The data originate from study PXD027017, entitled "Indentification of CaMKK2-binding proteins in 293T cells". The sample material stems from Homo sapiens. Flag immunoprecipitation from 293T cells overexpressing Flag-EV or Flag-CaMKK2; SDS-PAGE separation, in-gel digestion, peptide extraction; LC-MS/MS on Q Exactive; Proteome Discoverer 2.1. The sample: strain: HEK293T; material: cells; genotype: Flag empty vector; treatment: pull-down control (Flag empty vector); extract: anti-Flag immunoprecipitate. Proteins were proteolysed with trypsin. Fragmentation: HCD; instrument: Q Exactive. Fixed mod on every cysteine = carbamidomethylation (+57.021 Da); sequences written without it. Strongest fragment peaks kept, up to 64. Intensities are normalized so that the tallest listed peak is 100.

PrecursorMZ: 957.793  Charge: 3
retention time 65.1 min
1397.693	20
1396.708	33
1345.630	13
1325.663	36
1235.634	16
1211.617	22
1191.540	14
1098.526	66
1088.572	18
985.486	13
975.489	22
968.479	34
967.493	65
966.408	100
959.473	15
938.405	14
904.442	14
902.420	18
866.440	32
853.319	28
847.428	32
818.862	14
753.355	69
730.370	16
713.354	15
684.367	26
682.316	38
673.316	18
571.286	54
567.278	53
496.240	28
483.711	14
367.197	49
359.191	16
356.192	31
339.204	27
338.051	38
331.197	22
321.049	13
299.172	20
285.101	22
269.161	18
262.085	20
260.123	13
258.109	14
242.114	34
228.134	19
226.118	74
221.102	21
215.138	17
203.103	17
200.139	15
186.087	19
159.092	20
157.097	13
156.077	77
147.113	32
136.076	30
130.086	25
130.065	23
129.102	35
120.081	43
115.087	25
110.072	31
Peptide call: M(ox)HPNNENLPQLANM(ox)FLQYLSQSLH
Confidence: high, 99%
PTMs: oxidation on M1 and oxidation on M14; Formula: C125H191N35O39S2; Monoisotopic mass: 2870.3480 Da; Explained intensity: 37%; Backbone bonds with an ion: 12 of 23; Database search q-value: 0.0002; Source protein: Protein KTI12 homolog (KTI12, Q96EK9); Position in protein: 331-354; Species: Homo sapiens; Precursor neutral mass: 2870.357 Da
Ions assigned: 966.408 is b8 | 156.077 is y1 | 571.286 is y5 | 120.081 is imm(F) | 682.316 is internal PNNENL | 847.428 is y7 | 110.072 is imm(H) | 356.192 is y3 | 136.076 is imm(Y) | 853.319 is b7 | 339.204 is internal LPQ | 684.367 is y6 | 975.489 is y8 | 285.101 is b2 | 221.102 is b2-CH4SO | 299.172 is internal LAN | 1088.572 is y9 | 269.161 is y2 | 1235.634 is y10 | 483.711 is b8²⁺ | 818.862 is b14²⁺